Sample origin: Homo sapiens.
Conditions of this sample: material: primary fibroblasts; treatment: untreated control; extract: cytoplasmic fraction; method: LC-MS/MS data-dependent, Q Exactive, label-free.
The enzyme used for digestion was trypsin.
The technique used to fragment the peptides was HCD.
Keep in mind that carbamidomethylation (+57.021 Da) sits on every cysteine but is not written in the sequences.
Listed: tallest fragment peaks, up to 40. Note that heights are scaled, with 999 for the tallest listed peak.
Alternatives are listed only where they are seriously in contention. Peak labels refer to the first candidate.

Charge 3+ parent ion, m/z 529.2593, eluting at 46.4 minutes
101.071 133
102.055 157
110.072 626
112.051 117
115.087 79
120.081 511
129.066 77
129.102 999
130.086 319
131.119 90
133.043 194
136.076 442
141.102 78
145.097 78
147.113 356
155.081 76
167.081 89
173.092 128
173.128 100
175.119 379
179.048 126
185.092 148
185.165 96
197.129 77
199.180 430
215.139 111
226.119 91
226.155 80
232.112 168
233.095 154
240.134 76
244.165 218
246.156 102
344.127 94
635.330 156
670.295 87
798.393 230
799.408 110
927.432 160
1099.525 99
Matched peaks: 147.113 -> y1, 635.330 -> y5, 798.393 -> y6, 927.432 -> y7, 1099.525 -> y9, 129.102 -> y1-H2O, 130.086 -> y1-NH3, 199.180 -> a2, 102.055 -> E immonium, 133.043 -> C(cam) immonium, 136.076 -> Y immonium
Candidate: LIEMTAEYACTRK
Posterior probability: 0.90
Close rivals: none close
Molecular formula: C67H112N18O22S2 | Monoisotopic mass: 1584.7640 Da | Error: -5.0 ppm | Share of listed intensity explained: 45% | Backbone bonds with an ion: 5 of 12 | Protein: Complex I assembly factor ACAD9, mitochondrial (ACAD9, Q9H845) | Organism: Homo sapiens | Order not fixed by the main ion series: L1-M4, T5-A6, A9-R12